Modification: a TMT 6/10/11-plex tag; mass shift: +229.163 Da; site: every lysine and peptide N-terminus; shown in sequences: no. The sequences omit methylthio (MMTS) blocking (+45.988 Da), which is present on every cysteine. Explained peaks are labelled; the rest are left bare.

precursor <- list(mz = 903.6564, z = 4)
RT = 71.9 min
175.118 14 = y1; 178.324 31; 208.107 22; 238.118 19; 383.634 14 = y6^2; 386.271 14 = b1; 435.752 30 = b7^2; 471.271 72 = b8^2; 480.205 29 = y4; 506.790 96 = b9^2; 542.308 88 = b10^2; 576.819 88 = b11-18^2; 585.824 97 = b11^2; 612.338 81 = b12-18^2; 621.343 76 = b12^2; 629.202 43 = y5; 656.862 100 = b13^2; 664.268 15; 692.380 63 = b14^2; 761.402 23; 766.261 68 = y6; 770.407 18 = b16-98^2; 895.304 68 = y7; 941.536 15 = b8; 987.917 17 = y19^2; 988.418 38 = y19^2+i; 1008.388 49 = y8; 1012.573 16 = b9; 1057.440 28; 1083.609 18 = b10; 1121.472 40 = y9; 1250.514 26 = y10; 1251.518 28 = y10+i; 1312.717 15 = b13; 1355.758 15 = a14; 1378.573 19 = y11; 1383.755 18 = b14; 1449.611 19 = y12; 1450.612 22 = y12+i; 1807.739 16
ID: RPAASSAAAASAAASS[+79.9663]PAGGGGEAQELLEHCGVCR
Estimated confidence: highly likely
Other possibilities: RPAASSAAAASAAAS[+79.9663]SPAGGGGEAQELLEHCGVCR (less likely)
Localization is not certain.
Mass error: -0.7 ppm
Share of listed intensity explained: 90%
Backbone bonds with an ion: 20 of 34
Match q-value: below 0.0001
Organism: Mus musculus
Observed mass: 3610.596 Da
Residues whose order the peaks leave open: P2-A7, S15-S16, P17-E23, G32-C34

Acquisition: The sample originates from Mus musculus. Sample conditions: strain: C57BL/6J; material: quadriceps muscle; extract: TiO2 phosphopeptide enrichment (acetyl-lysine flow-through); sex: female; mixed groups: young, aged, aged + Corylin, pooled reference. The peptides result from digestion with trypsin. The instrument was Orbitrap Fusion Lumos.